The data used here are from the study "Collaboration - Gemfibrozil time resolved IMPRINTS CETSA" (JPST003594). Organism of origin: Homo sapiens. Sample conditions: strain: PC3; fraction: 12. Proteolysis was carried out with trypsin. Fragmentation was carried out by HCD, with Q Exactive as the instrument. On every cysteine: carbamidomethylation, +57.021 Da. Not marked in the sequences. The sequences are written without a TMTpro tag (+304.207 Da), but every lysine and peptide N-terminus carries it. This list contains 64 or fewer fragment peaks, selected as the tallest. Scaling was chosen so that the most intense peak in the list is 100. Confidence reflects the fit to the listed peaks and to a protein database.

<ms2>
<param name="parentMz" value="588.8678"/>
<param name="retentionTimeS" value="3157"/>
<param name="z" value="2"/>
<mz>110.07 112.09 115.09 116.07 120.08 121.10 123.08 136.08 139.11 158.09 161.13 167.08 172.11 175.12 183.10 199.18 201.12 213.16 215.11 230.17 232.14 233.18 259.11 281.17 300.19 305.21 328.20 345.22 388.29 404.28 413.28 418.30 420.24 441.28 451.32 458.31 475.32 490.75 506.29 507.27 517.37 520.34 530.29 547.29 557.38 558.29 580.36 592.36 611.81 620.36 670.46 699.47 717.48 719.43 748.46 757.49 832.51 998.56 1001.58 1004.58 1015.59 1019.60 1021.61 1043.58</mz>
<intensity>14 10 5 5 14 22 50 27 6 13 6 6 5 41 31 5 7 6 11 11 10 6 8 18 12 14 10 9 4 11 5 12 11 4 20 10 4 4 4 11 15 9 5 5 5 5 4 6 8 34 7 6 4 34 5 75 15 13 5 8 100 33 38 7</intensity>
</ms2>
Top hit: DSLVLLGR
Estimated probability: 99%
Calculated mass: 1175.7199 Da
Precursor mass error: +1.0 ppm
Bond coverage: 7 of 7
From protein: Probable cytosolic iron-sulfur protein assembly protein CIAO1 (CIAO1, O76071)
Species: Homo sapiens
Peak labels: 112.09 is imm R-NH3, 158.09 is y1-NH3, 175.12 is y1, 215.11 is y2-NH3, 232.14 is y2, 300.19 is int(SLV), 305.21 is tag ion, 328.20 is y3-NH3, 345.22 is y3, 413.28 is int(SLVL), 420.24 is b1, 441.28 is y4-NH3, 458.31 is y4, 507.27 is b2, 557.38 is y5, 592.36 is a3, 620.36 is b3, 670.46 is y6, 719.43 is b4, 757.49 is y7, 832.51 is b5